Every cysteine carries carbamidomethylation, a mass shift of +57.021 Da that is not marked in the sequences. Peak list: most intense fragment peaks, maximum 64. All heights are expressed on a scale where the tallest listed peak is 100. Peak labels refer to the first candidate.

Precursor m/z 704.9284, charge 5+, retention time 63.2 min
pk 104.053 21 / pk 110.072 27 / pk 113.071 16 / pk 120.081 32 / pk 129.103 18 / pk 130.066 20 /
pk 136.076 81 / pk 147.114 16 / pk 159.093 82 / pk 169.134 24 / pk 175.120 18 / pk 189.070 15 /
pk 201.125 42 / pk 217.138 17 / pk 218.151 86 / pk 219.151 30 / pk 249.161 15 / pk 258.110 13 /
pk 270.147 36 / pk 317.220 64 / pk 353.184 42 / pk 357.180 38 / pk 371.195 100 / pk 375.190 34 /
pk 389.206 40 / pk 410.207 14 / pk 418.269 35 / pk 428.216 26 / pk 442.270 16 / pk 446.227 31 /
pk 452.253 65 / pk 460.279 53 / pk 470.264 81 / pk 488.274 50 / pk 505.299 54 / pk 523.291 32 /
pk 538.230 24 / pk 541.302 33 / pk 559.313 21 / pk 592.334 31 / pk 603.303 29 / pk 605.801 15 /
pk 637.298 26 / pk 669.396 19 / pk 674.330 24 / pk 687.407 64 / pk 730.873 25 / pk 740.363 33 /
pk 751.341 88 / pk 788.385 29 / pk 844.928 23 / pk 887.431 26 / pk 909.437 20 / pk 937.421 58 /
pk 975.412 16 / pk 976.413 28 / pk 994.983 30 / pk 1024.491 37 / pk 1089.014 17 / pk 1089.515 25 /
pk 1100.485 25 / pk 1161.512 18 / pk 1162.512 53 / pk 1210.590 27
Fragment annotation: y1 +R (175.12), y5 (603.30), y6 +H (740.36), y7 +F (887.43), y8 +H (1024.49), y9^3+ +V (375.19), y10 +S (1210.59), y10^2+ (605.80), y11^2+ +H (674.33), y12^2+ +L (730.87), y13^2+ +D (788.39), y14^2+ +I (844.93), y17^2+ +GNE (994.98), y19^2+ +GM (1089.01), b5 (538.23), b6 +V (637.30), b7 +N (751.34), b8 +W (937.42), b9 +Y (1100.49), internal-NEI (357.18), imm(M) (104.05), imm(H) (110.07), imm(F) (120.08), imm(Y) (136.08), imm(W) (159.09), y19^2+ 13C (1089.52)
Potential peptides:
1) HVGDEVNWYLMGMGNEIDLHSVHFHGHSFR (confidence 0.99)
Molecular formula: C157H222N46O44S2 | Species: Zalophus californianus | Neutral mass: 3519.606 Da | Order not fixed by the main ion series: H1-E5, L10-M11, G12-M13, G14-E16, G26-F29

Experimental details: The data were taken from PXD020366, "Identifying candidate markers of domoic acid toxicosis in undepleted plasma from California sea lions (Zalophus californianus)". Sampled organism(s): Zalophus californianus. Re-analysis of undepleted plasma from California sea lions with or without chronic domoic acid toxicosis, to find candidate protein markers of the disease. 31 plasma samples (14 with toxicosis, 17 without) were analysed in randomized order by label-free shotgun proteomics, with a pooled sample as technical replicate. The enzyme used for digestion was trypsin. The instrument in this experiment was Orbitrap Fusion Lumos.